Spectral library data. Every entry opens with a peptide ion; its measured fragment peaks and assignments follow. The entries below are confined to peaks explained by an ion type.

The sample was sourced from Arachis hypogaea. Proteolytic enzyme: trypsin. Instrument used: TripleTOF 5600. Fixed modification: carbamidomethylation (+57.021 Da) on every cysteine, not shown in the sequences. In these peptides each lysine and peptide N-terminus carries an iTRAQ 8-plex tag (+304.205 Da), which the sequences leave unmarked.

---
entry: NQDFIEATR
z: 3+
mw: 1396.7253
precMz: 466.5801
peakList:
  158.089: 31  # y1-NH3
  175.115: 56  # y1
  259.141: 16  # y2-NH3
  330.174: 14  # y3-NH3
  347.196: 39  # y3
  419.253: 71  # b1
  458.227: 25  # y4-H2O
  476.255: 74  # y4
  547.306: 23  # b2
  589.326: 62  # y5
  645.313: 27  # b3-NH3
  662.345: 100  # b3
  736.402: 26  # y6
  851.417: 21  # y7
Probability correct: 99%

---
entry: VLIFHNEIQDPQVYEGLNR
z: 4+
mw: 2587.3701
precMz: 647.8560
peakList:
  136.073: 94  # immonium Y
  404.275: 43  # b1
  459.266: 74  # y4
  517.369: 77  # b2
  588.314: 96  # y5
  751.376: 97  # y6
  777.525: 50  # b4
  850.444: 77  # y7
  1157.672: 100  # b7
  1513.817: 100  # b10
Probability correct: 99%

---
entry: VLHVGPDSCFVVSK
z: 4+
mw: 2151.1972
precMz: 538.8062
peakList:
  404.279: 79  # b1
  451.322: 100  # y1
  517.367: 86  # b2
  626.338: 18  # b9-H2O^2
  637.417: 23  # y3
  654.429: 16  # b3
  753.500: 23  # b4
  810.503: 30  # b5
  1022.606: 20  # b7
  1241.664: 31  # a9
  1269.684: 19  # b9
Probability correct: 99%